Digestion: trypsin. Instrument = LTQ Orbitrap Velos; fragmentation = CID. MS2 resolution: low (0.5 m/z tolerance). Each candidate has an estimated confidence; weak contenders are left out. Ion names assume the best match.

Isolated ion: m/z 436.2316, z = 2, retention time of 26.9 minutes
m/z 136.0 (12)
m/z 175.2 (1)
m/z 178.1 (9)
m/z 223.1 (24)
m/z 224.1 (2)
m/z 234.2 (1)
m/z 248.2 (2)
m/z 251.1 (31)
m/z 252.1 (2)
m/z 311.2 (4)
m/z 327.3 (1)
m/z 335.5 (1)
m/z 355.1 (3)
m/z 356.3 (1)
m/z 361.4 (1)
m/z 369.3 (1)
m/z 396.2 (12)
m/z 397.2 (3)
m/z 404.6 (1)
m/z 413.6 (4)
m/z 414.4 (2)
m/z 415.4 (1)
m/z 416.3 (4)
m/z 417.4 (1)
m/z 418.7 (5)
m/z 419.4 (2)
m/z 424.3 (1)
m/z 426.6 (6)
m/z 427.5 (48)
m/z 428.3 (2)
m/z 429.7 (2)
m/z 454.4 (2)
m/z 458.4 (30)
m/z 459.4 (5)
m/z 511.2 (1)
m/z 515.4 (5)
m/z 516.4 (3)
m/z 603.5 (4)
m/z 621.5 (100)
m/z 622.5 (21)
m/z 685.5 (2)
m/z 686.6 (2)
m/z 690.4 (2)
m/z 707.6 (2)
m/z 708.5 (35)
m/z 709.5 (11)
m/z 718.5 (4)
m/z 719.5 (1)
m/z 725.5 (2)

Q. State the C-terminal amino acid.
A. K, lysine.

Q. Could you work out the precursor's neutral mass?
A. 870.449 Da, where the mass equals 2 times (m/z − 1.00728).

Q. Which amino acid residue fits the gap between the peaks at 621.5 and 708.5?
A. The distance between the peaks is 87.0, which fits the residue mass of serine (S), 87.0.

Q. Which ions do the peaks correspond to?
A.
- y(2), 248.2
- y(4), 458.4
- y(5), 621.5
- y(5)(2+), 311.2
- y(6), 708.5
- b(2), 251.1
- y(5)-H2O, 603.5
- b(3)-H2O, 396.2
- b(6)-H2O, 707.6
- a(2), 223.1
- parent-H2O(2+), 427.5
- b(3)-H2O isotope, 397.2
- y(4) isotope, 459.4
- y(5) isotope, 622.5
- y(6) isotope, 709.5

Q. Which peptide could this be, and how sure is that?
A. YSYPLTK
Estimated probability: 99%

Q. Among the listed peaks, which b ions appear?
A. b2.

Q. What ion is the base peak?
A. m/z 621.5 is labelled y(5), which refers to the last 5 residues (YPLTK), charge 1+.

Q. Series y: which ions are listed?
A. y2, y4, y5 and y6.